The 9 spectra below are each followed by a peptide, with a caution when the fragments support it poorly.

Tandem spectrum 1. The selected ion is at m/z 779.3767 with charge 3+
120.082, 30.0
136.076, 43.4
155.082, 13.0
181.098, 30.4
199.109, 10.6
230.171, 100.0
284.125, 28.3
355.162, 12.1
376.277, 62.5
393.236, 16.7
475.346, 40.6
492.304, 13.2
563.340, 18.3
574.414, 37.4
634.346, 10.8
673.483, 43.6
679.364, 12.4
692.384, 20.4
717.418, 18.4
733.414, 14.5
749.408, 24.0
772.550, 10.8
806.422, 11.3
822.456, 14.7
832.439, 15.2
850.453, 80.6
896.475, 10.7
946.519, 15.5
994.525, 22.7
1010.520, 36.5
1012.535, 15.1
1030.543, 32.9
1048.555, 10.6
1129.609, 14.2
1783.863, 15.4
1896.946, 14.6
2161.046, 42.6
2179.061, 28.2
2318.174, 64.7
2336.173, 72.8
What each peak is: 393.236 (b1) | 492.304 (b2) | 563.340 (b3) | 692.384 (b4) | 749.408 (b5) | 850.453 (b6) | 1048.555 (b8) | 832.439 (b6-H2O) | 1030.543 (b8-H2O) | 1129.609 (b9-H2O) | 822.456 (a6) | 120.082 (immonium F) | 136.076 (immonium Y) | 230.171 (intact tag)
Top candidate: [TMT6plex]-YVAEGTPTVVFGGEEYGTGSS - fairly high

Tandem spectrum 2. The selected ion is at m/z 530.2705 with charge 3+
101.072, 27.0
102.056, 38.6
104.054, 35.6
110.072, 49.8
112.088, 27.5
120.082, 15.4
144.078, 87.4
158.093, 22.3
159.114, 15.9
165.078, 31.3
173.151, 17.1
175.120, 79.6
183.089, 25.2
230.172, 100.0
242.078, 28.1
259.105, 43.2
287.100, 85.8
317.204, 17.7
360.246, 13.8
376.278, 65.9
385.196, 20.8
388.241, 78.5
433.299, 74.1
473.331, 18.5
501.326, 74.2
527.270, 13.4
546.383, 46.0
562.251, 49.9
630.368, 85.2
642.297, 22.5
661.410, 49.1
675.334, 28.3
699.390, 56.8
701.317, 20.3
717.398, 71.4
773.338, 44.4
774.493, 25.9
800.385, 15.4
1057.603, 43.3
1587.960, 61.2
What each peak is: 175.120 (y1) | 773.338 (y5) | 317.204 (b1) | 388.241 (b2) | 501.326 (b3) | 630.368 (b4) | 717.398 (b5) | 158.093 (y1-NH3) | 699.390 (b5-H2O) | 360.246 (a2) | 473.331 (a3) | 101.072 (immonium Q) | 102.056 (immonium E) | 104.054 (immonium M) | 110.072 (immonium H) | 112.088 (immonium R-NH3) | 230.172 (intact tag)
Top candidate: [TMT6plex]-SAIESVM[Oxidation]QEH[Carbamidomethyl]R - medium

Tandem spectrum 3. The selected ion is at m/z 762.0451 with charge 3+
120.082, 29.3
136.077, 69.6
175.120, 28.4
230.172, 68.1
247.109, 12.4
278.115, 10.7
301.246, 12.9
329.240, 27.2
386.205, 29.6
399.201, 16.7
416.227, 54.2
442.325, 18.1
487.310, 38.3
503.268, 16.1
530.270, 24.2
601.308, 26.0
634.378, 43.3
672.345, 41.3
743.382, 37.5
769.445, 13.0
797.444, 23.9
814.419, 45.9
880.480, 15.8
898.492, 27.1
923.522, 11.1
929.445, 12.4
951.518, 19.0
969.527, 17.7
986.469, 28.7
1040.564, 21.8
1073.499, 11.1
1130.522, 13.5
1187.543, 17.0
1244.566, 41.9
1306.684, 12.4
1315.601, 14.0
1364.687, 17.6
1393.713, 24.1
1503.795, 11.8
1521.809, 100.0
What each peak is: 175.120 (y1) | 416.227 (y4) | 530.270 (y5) | 601.308 (y6) | 672.345 (y7) | 743.382 (y8) | 814.419 (y9) | 929.445 (y10) | 986.469 (y11) | 1073.499 (y12) | 1130.522 (y13) | 1187.543 (y14) | 1244.566 (y15) | 1315.601 (y16) | 487.310 (b2) | 634.378 (b3) | 797.444 (b4) | 898.492 (b5) | 969.527 (b6) | 1040.564 (b7) | 399.201 (y4-NH3) | 880.480 (b5-H2O) | 951.518 (b6-H2O) | 769.445 (a4) | 120.082 (immonium F) | 136.077 (immonium Y) | 230.172 (intact tag)
Top candidate: K[TMT6plex]EFYTAAGGGSGDAAAANPSGR - fairly high; else [TMT6plex]-KEFYTAAGGGSGDAAAANPSGR - very low

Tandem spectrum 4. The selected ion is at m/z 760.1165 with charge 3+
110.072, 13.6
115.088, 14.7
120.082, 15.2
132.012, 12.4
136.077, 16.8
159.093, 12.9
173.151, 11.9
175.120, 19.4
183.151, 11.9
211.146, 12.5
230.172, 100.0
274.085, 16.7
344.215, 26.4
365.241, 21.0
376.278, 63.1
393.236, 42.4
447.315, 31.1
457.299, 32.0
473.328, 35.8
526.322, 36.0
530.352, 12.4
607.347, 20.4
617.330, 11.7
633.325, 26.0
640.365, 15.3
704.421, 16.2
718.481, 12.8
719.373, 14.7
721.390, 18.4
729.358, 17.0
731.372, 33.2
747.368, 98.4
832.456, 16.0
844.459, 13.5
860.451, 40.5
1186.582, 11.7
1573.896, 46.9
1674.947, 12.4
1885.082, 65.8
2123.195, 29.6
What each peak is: 175.120 (y1) | 718.481 (y4) | 1573.896 (y12) | 1674.947 (y13) | 1885.082 (y15) | 393.236 (b1) | 704.421 (b4) | 365.241 (a1) | 136.077 (immonium Y) | 230.172 (intact tag)
Top candidate: [TMT6plex]-YPLTPSVMQALEVSK[TMT6plex]R picked at isotope +1 - low

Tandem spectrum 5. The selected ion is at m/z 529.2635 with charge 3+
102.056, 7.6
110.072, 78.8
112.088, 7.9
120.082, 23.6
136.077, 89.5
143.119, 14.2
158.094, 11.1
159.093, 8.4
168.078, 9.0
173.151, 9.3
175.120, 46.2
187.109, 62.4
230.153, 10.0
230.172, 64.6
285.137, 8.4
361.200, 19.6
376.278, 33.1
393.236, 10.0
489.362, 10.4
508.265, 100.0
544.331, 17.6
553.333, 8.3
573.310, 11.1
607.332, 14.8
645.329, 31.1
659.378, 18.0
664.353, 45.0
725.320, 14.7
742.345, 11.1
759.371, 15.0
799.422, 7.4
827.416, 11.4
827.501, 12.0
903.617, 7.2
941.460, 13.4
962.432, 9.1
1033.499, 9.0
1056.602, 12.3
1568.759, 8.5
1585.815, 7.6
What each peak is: 175.120 (y1) | 361.200 (y2) | 645.329 (y4) | 759.371 (y5) | 393.236 (b1) | 508.265 (b2) | 607.332 (b3) | 664.353 (b4) | 827.416 (b5) | 941.460 (b6) | 158.094 (y1-NH3) | 742.345 (y5-NH3) | 962.432 (y7-NH3) | 799.422 (a5) | 285.137 (HF internal) | 110.072 (immonium H) | 112.088 (immonium R-NH3) | 120.082 (immonium F) | 136.077 (immonium Y) | 159.093 (immonium W) | 230.172 (intact tag)
Top candidate: [TMT6plex]-YDVGYNHFWR - high

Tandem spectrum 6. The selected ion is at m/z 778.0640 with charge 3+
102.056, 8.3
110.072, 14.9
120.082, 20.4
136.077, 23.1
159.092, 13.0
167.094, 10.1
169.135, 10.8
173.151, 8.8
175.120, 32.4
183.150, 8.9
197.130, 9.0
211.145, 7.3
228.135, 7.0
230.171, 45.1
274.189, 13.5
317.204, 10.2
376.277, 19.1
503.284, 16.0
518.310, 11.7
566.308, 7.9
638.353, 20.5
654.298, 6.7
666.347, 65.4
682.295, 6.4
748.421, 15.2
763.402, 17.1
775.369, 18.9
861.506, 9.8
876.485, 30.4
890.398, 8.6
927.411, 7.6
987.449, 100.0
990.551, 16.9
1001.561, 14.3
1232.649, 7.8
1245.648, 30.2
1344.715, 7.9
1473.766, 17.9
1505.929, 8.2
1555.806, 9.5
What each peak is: 175.120 (y1) | 775.369 (y6) | 890.398 (y7) | 987.449 (y8) | 317.204 (b1) | 503.284 (b2) | 666.347 (b3) | 763.402 (b4) | 876.485 (b5) | 1232.649 (b8) | 638.353 (a3) | 183.150 (PL-CO internal) | 211.145 (PL internal) | 228.135 (LN internal) | 682.295 (PDH[Carbamidomethyl]AGF internal) | 102.056 (immonium E) | 110.072 (immonium H) | 120.082 (immonium F) | 136.077 (immonium Y) | 159.092 (immonium W) | 230.171 (intact tag)
Top candidate: [TMT6plex]-SWYPLLNEIPDH[Carbamidomethyl]AGFMR - medium

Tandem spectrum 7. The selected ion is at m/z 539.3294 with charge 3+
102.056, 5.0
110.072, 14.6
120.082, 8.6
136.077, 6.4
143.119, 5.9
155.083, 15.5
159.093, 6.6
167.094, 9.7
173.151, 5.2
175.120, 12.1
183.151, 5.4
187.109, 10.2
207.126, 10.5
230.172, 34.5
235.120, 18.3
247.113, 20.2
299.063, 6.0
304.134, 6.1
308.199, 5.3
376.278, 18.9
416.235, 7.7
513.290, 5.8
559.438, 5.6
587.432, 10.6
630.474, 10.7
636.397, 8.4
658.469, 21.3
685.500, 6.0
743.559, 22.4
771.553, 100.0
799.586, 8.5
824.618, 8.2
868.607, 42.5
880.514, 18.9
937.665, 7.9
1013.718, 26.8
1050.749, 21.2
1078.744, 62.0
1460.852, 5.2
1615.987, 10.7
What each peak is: 247.113 (y2) | 304.134 (y3) | 587.432 (b1) | 658.469 (b2) | 771.553 (b3) | 868.607 (b4) | 1078.744 (b6) | 559.438 (a1) | 630.474 (a2) | 743.559 (a3) | 1050.749 (a6) | 1615.987 (p) | 155.083 (GP internal) | 207.126 (PH-CO internal) | 235.120 (PH internal) | 308.199 (LPP internal) | 110.072 (immonium H) | 230.172 (intact tag)
Top candidate: [TMT6plex]-K[TMT6plex]ALPPLPHGPM - high

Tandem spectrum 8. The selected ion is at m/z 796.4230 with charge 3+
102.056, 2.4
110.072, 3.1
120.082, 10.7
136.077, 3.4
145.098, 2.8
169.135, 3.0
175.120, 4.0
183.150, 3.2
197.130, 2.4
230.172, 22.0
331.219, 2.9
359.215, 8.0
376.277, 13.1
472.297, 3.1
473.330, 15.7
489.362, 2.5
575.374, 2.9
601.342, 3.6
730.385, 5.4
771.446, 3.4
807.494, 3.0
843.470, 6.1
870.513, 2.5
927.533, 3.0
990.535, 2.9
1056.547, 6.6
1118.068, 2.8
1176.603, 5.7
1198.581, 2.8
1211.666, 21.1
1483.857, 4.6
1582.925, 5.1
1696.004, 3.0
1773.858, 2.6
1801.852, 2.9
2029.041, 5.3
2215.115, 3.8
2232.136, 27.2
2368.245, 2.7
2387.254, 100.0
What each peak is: 376.277 (y1) | 473.330 (y2) | 2029.041 (y17) | 359.215 (b1) | 472.297 (b2) | 601.342 (b3) | 730.385 (b4) | 843.470 (b5) | 990.535 (b6) | 1198.581 (b8) | 1801.852 (b15) | 331.219 (a1) | 1773.858 (a15) | 2387.254 (p) | 102.056 (immonium E) | 120.082 (immonium F) | 230.172 (intact tag)
Top candidate: [TMT6plex]-EIEELFADGTISGGMLPK[TMT6plex] with a sodium ion in place of a proton (+21.982 Da) (unlocalised) - fairly high

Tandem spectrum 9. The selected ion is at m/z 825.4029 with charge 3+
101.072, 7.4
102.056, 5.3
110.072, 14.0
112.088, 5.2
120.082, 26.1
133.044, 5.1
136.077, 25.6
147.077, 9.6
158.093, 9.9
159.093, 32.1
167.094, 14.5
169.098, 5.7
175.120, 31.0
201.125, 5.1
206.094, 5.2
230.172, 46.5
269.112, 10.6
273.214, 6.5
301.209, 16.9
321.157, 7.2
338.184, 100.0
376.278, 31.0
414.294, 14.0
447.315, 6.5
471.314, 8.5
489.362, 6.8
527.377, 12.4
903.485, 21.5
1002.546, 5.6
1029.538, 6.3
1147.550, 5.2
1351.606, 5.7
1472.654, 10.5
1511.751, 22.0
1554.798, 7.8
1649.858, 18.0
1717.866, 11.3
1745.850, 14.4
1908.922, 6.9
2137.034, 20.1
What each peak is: 175.120 (y1) | 338.184 (y2) | 1472.654 (y10) | 301.209 (b1) | 414.294 (b2) | 527.377 (b3) | 903.485 (b6) | 1002.546 (b7) | 1511.751 (b10) | 1745.850 (b12) | 1908.922 (b13) | 2137.034 (b15) | 158.093 (y1-NH3) | 321.157 (y2-NH3) | 273.214 (a1) | 1717.866 (a12) | 102.056 (immonium E) | 110.072 (immonium H) | 112.088 (immonium R-NH3) | 133.044 (immonium C(cam)) | 136.077 (immonium Y) | 159.093 (immonium W) | 230.172 (intact tag)
Top candidate: [TMT6plex]-ALLTC[Carbamidomethyl]DVWEH[Carbamidomethyl]AYYIDYR - medium

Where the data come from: Sample source (organism): Cupriavidus necator H16. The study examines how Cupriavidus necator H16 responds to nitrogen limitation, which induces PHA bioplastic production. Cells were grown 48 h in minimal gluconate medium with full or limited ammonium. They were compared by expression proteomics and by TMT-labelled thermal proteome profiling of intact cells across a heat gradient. The sample was digested using trypsin. Recorded on Q Exactive. Where isotope peaks gave a fragment's charge, it was converted to its singly charged m/z.